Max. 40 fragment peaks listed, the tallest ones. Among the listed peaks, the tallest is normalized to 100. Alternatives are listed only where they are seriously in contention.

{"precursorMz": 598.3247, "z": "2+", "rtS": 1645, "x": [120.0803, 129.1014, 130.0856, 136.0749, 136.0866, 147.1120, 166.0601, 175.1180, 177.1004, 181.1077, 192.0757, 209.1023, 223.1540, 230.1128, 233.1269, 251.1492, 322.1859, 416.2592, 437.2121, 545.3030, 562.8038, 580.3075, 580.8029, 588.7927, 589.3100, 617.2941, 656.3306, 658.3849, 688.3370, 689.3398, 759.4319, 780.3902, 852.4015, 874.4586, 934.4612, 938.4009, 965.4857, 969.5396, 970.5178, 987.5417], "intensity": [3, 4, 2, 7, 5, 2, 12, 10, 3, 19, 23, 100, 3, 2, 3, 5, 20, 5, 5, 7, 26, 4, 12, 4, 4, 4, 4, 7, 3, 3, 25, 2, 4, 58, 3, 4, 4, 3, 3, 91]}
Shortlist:
1. AHLDTIEQLR (near certain)
Theoretical neutral mass: 1194.6357 Da; Error: -0.7 ppm; Backbone bonds with an ion: 8 of 9; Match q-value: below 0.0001; From protein: Ribosome-binding protein 1 (tcc-1, Q9GRZ9); Residues: 443-452; Species: Caenorhabditis elegans; Stretches of unproven order: Q8-L9
Annotated peaks: 175.1180 is y1 | 181.1077 is a2 | 209.1023 is b2 | 223.1540 is int(HL-CO) | 251.1492 is int(HL) | 322.1859 is b3 | 416.2592 is y3 | 437.2121 is b4 | 545.3030 is y4 | 562.8038 is y9²⁺ | 658.3849 is y5 | 759.4319 is y6 | 780.3902 is b7 | 874.4586 is y7 | 969.5396 is y8-H2O | 970.5178 is y8-NH3 | 987.5417 is y8

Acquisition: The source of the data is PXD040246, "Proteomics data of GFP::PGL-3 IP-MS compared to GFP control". Species of origin: Caenorhabditis elegans. Sample details: material: embryos; treatment: heat stress (26 °C); extract: GFP-Trap immunoprecipitation. Peptides were generated by digestion with trypsin. Spectra were acquired by HCD fragmentation; the instrument was Orbitrap Exploris 480.